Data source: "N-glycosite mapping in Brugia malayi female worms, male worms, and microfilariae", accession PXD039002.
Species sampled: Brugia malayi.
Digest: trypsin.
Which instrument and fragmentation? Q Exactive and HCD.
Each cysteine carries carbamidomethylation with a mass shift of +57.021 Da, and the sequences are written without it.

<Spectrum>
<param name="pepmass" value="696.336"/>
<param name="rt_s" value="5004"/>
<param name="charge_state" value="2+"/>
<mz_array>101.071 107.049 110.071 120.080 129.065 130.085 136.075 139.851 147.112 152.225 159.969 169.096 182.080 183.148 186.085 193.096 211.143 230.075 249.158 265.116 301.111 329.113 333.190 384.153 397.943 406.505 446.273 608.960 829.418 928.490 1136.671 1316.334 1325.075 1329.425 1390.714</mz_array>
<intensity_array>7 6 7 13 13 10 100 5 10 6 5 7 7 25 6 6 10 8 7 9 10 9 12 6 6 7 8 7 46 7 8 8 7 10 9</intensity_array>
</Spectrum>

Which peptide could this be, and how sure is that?
1. AGGDYVGYYIWK (prob. 99%)

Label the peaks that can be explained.
147.11 (y(1)), 333.19 (y(2)), 446.27 (y(3)), 829.42 (y(6)), 928.49 (y(7)), 129.07 (b(2)), 186.09 (b(3)), 301.11 (b(4)), 130.09 (y(1)-NH3), 101.07 (a(2)), 230.08 (int(GGD)), 384.15 (int(GYY)), 136.08 (Y immonium)

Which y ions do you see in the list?
y1, y2, y3, y6 and y7.

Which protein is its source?
alpha-glucosidase (bma-atgp-1.3, A0A0H5S3T1), residues 234 to 245 (other genes whose proteins hold it: 2).

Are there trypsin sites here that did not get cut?
No site was missed.